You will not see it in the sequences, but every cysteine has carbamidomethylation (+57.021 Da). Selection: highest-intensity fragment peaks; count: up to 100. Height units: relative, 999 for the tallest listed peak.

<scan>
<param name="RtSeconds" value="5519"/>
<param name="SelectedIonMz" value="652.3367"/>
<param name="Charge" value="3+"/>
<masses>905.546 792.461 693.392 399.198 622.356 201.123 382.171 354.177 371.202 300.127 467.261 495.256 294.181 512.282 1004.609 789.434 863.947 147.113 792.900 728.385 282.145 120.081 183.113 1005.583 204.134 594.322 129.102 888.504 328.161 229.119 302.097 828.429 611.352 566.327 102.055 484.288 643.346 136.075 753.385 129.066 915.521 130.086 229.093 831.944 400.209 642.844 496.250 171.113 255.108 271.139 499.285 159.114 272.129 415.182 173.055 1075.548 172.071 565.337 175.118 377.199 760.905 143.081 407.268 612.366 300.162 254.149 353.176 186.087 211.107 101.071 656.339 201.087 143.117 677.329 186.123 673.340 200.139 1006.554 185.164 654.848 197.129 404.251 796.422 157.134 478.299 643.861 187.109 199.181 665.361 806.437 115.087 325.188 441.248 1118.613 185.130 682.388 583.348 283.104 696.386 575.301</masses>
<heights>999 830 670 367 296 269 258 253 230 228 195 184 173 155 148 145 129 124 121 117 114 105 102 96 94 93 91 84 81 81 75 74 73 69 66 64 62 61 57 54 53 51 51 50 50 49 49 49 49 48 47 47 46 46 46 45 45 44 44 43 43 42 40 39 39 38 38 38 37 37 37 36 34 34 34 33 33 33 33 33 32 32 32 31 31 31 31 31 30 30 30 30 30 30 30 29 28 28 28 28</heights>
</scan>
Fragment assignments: a1+ 102.06 | immonium F 120.08 | y1-H2O+ 129.10 | y1-NH3+ 130.09 | immonium Y 136.08 | y1+ 147.11 | y3++ 159.11 | y2-H2O+ 186.12 | y2-NH3+ 187.11 | a2+ 201.12 | y2+ 204.13 | b2-H2O+ 211.11 | b2+ 229.12 | b3-H2O+ 282.15 | b4-H2O+ 353.18 | y4+ 404.25 | y9++ 512.28 | y11++ 654.85 | y12-CH4SO++ 696.39 | y12++ 728.39 | y13-CH4SO++ 760.91 | y13++ 792.90 | y14++ 828.43 | y15-CH4SO++ 831.94 | y15++ 863.95
Sequence: EVAAEFERPVM[Oxidation]LYSIGK (prob. 0.99)
Formula: C88H139N21O27S; Error: +0.6 ppm; Share of listed intensity explained: 21%; Backbone bonds with an ion: 10 of 16
Likely interfering peptide: AGGNVLVAGSAIFK, 2+, precursor 652.37. Ions: b2+ 129.07 | b3+ 186.09 | y2+ 294.18 | b5+ 399.20 | y3+ 407.27 | y5+ 565.34 | b7+ 611.35 | y6+ 622.36 | b8+ 682.39 | y7+ 693.39 | y8+ 792.46 | y9+ 905.55 | y10+ 1004.61

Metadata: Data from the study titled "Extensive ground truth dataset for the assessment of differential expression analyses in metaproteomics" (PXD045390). The proteins were cleaved with trypsin. Fragmentation by HCD; spectra measured on Orbitrap Exploris 480.